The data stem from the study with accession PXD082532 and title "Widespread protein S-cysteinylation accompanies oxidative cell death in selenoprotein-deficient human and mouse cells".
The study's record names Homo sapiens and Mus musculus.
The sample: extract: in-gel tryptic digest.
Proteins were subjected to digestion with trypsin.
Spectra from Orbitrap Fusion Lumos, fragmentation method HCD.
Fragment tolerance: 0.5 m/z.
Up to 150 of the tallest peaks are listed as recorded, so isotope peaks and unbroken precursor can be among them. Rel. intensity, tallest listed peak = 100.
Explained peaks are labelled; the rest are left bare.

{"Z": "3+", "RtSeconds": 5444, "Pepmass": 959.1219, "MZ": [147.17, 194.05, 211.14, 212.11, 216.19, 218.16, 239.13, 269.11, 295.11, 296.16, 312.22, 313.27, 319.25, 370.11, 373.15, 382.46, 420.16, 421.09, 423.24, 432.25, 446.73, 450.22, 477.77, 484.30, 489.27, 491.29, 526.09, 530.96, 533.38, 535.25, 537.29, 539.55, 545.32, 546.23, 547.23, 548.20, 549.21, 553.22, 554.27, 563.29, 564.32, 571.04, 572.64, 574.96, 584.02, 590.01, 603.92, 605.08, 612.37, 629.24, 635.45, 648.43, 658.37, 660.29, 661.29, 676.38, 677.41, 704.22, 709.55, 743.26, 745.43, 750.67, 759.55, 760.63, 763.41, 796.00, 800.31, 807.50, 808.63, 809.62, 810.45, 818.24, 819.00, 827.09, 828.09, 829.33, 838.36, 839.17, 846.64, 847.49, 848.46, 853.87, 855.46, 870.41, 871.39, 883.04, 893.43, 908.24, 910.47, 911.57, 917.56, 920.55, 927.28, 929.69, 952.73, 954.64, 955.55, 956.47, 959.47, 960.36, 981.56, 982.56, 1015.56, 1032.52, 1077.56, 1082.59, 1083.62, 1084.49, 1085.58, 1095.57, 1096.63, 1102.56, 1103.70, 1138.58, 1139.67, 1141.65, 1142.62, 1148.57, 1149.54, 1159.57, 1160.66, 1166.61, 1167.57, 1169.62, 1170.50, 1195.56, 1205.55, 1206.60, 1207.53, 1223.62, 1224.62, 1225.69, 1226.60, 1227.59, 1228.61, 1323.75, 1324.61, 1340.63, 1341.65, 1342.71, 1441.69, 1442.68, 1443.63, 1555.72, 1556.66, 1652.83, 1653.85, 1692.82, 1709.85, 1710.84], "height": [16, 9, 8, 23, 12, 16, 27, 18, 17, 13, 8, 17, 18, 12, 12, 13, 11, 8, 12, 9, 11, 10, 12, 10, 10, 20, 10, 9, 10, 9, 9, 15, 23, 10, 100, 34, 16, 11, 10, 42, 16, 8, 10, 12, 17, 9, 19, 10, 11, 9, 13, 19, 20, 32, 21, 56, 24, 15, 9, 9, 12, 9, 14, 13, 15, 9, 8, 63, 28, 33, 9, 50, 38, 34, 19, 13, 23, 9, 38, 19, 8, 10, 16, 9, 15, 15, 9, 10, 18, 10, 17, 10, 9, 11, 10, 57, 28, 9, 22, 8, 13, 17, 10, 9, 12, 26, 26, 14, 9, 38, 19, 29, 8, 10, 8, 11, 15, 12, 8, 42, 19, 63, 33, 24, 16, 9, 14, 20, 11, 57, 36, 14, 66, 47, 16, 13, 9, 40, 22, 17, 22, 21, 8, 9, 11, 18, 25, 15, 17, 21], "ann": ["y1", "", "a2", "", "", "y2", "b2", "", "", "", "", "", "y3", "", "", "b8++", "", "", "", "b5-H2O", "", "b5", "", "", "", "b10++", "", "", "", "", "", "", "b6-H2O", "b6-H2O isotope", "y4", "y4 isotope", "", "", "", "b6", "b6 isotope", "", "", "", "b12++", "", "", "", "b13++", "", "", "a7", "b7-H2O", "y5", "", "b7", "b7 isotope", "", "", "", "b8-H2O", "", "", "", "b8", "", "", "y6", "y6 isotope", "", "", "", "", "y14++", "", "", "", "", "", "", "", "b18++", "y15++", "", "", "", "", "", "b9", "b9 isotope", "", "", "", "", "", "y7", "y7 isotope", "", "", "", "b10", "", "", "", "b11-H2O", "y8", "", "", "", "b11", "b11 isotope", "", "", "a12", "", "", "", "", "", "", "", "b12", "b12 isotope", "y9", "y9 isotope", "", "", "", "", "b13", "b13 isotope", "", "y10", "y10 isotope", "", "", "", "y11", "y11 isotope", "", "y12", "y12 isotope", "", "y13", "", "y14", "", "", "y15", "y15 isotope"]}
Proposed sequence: HTGPGILSM[Oxidation]ANAGPNTNGSQFFIC[Nethylmaleimide]TAK
Match probability: 0.99
Other contenders: none
PTMs: oxidation on M9 and N-ethylmaleimide on C24; Chemical formula: C124H191N35O40S2; Calculated mass: 2874.3429 Da; Error: +0.3 ppm; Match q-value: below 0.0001; Neutral mass: 2874.344 Da